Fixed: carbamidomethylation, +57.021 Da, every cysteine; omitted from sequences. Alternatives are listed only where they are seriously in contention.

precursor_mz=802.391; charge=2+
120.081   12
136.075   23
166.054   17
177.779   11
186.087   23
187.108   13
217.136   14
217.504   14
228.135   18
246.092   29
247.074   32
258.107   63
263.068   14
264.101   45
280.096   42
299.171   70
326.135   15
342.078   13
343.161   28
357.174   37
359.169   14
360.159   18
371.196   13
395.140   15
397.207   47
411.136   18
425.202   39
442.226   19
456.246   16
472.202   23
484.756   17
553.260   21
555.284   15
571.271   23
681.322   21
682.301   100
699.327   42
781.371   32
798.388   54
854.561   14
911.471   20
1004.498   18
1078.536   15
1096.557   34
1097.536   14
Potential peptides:
- QVDVQEVLGQIMNM | confident
Theoretical neutral mass: 1602.7746 Da; Bonds covered: 9 of 13; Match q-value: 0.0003; From protein: Putative lipoprotein (PBR_2359, D8DU84); Species: Segatella baroniae; Neutral mass: 1602.767 Da; Residues the ladder does not order: Q1-V2, Q5-E6, G9-Q10, N13-M14
Identified fragments:
186.087 → internal-GQ
228.135 → b2
246.092 → y2-H2O
247.074 → y2-NH3
258.107 → internal-QE
264.101 → y2
299.171 → internal-LGQ
326.135 → b3-NH3
343.161 → b3
357.174 → internal-VQE
395.140 → y3
425.202 → b4-NH3
442.226 → b4
456.246 → internal-VQEV
472.202 → internal-DVQE
553.260 → b5-NH3
681.322 → b6-H2O
682.301 → b6-NH3
699.327 → b6
781.371 → b7-NH3
798.388 → b7
911.471 → b8
1078.536 → b10-H2O
1096.557 → b10

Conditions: Organism: Segatella baroniae B14. Conditions of this sample: strain: B14; material: cells; medium: M2-B. Cleaved with trypsin. Acquisition details: instrument Q Exactive HF, fragmentation HCD.